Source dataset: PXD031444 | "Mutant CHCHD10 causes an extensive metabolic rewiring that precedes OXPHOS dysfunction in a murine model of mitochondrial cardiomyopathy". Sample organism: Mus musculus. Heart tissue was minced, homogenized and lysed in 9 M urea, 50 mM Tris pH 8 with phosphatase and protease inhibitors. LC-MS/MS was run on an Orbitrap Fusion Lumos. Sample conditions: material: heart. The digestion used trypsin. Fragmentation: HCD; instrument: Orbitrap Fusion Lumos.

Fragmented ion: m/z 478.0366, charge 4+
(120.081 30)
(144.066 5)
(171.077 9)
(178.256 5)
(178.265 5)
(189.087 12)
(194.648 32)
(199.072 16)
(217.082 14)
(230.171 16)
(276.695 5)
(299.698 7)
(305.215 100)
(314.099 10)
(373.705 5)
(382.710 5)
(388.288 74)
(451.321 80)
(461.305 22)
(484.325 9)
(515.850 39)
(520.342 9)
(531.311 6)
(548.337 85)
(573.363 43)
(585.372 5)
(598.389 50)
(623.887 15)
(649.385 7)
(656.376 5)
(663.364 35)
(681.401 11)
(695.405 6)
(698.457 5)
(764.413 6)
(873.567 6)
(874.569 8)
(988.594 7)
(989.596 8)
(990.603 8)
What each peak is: 451.32 y1, 598.39 y2, 299.70 y2^2, 515.85 y3^2, 573.36 y4^2, 623.89 y5^2, 681.40 y6^2, 548.34 b2, 663.36 b3, 764.41 b4, 382.71 b4^2, 656.38 b6^2, 531.31 b2-17, 373.71 b4-18^2, 520.34 a2, 189.09 internal DT-28, 199.07 internal DT-18, 217.08 internal DT, 649.39 internal K[TMTpro]DT, 695.41 internal DK[TMTpro]F, 120.08 Imm-F, 305.22 cleaved tag
Best candidate: DK[TMTpro]DTDK[TMTpro]FK[TMTpro] - very strong, 99%
Modified residues: a TMTpro tag on K2, a TMTpro tag on K6 and a TMTpro tag on K8
Formula: C67[13C]21H144N14[15N]6O25
Monoisotopic mass: 1908.1138 Da
Mass error: +1.8 ppm
Cleavages seen: 6 of 7
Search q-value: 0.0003
Precursor neutral mass: 1908.117 Da
Order not fixed by the main ion series: D1-K2